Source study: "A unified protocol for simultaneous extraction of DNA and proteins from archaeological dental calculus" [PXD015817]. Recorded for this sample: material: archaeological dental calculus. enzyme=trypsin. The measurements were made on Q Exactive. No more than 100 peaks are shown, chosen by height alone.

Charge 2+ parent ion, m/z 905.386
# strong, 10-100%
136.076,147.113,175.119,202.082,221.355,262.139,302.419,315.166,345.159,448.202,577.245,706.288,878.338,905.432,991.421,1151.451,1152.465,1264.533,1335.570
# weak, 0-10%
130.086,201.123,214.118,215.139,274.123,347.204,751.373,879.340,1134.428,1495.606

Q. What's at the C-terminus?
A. That is lysine (K).

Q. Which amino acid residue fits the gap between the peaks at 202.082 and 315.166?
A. The observed gap, 113.084, agrees with the residue mass of leucine or isoleucine (L/I), 113.084.

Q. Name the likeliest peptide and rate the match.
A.
1. SNLC(+57.02)ALC(+57.02)IGDEQ(+0.98)GEN(+0.98)K, 0.99

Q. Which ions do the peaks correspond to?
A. 202.082 is b2, 878.338 is y8, 1151.451 is y10, 315.166 is b3, 147.113 is y1, 706.288 is y6, 1264.533 is y11, 1335.570 is y12, 262.139 is y2, 991.421 is y9, 345.159 is int LC(+57.02)A, 577.245 is y5, 448.202 is y4, 879.340 is y8 isotope, 1495.606 is y13, 130.086 is y1-17, 1134.428 is y10-17, 274.123 is int LC(+57.02)

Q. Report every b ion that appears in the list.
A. b2 and b3.

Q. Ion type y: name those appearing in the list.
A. y1, y2, y4, y5, y6, y8, y9, y10, y11, y12 and y13.